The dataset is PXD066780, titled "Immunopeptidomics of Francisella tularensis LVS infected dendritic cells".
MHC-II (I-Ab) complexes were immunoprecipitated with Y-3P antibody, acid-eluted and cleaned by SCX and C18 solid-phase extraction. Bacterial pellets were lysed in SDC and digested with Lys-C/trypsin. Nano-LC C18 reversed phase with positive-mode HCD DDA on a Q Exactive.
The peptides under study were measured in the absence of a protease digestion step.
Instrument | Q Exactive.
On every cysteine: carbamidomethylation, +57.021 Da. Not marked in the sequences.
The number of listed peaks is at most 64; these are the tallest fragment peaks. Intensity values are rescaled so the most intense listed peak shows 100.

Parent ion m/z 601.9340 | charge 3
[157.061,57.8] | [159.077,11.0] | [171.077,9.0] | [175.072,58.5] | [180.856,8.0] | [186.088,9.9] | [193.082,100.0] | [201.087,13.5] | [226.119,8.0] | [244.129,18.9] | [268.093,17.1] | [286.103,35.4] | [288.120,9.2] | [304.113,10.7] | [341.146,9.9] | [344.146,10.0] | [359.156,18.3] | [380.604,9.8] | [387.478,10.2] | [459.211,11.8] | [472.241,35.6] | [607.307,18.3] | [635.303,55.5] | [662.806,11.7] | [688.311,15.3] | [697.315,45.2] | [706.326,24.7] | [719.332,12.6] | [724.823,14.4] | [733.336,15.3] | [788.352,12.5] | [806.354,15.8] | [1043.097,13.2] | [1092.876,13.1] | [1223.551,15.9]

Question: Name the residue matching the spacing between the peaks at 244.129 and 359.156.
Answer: That is a gap of 115.027, so it matches aspartate (D) (residue mass 115.027).

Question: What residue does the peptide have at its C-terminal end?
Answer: Serine, i.e. S.

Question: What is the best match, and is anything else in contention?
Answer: KDDLYKDSSGNTSAESS - 0.99

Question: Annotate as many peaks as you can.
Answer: 159.077: int. SA | 171.077: b3-H2O++ | 175.072: y2-H2O | 193.082: y2 | 201.087: int. AE | 226.119: b2-H2O | 244.129: b2 | 288.120: int. SAE | 304.113: y3-H2O | 341.146: b3-H2O | 344.146: int. DDL | 359.156: b3 | 472.241: b4 | 607.307: a5 | 635.303: b5 | 662.806: b12++ | 697.315: b13-H2O++ | 706.326: b13++ | 733.336: b14-NH3++ | 806.354: b15++ | 1223.551: b11

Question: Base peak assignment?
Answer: Identity of m/z 193.082: y2 - the last 2 residues (SS), charge 1+.

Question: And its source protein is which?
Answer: Trans-Golgi network integral membrane protein 1 (Tgoln1, Q62313, Mus musculus), residues 283 to 299 (other genes whose proteins hold it: 1).